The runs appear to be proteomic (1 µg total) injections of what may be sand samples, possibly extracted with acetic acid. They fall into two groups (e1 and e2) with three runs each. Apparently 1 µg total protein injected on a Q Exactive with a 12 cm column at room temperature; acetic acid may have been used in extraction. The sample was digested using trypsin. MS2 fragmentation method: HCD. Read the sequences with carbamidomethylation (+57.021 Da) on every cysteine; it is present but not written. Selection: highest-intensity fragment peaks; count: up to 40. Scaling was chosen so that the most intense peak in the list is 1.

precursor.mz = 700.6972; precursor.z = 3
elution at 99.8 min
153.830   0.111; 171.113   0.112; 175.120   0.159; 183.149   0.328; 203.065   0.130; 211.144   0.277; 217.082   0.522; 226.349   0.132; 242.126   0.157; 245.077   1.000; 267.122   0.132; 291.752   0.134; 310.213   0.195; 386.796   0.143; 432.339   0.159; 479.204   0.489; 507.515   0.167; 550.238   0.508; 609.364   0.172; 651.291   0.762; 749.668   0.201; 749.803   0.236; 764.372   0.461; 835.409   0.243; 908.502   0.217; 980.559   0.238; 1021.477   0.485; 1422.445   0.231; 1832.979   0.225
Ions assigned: 175.120 -> y1, 479.204 -> y4, 550.238 -> y5, 651.291 -> y6, 764.372 -> y7, 835.409 -> y8, 1021.477 -> y10, 245.077 -> b2, 217.082 -> a2, 171.113 -> LG internal, 183.149 -> IP-CO internal, 211.144 -> IP internal, 310.213 -> PLV internal, 609.364 -> PLVLDA internal
Rank 1: DEIPLVLDALGEALTASGCR
Reliability: 0.90
Could also be: none found
Elemental formula: C89H150N24O32S | Calculated mass: 2099.0569 Da | Explained intensity: 69% | Residues the ladder does not order: D1-E2, I3-L10, G11-E12, S17-C19